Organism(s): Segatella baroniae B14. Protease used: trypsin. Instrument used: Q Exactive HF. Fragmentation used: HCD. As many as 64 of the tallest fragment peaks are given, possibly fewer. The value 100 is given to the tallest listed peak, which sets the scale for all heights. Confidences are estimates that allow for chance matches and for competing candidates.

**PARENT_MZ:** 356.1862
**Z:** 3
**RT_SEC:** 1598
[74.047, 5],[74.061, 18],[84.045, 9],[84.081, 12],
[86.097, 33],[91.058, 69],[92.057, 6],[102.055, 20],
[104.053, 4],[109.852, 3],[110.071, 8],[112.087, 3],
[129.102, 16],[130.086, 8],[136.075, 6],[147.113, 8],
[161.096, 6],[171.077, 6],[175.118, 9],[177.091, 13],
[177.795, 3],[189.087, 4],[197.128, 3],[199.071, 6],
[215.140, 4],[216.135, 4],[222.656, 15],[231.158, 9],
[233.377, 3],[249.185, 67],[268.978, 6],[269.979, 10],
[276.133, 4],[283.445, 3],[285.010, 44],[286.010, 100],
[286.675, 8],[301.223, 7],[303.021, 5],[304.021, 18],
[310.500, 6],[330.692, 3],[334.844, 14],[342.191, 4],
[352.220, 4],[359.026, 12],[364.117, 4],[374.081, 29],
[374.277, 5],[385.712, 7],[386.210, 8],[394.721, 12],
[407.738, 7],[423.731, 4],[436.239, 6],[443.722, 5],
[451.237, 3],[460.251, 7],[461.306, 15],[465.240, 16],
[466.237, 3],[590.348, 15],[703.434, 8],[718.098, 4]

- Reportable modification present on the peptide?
  Yes. Modification entry: oxidation on M1.

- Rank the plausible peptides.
  #1 M(+15.99)SEIESKVK - 99%

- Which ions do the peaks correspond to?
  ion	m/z
imm(L/I)	86.097
imm(E)	102.055
y1++	74.061
y1-H2O	129.102
y4	461.306
y5	590.348
imm(K-NH3)	84.081
y4++	231.158
imm(E-H2O)	84.045
y6	703.434
y1	147.113
y5-H2O++	286.675
y1-NH3	130.086
y7-H2O++	407.738
y8++	460.251
b2-CH4SO	171.077
y3	374.277
b3	364.117
y6++	352.220
imm(M)	104.053

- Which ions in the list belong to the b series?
  b3.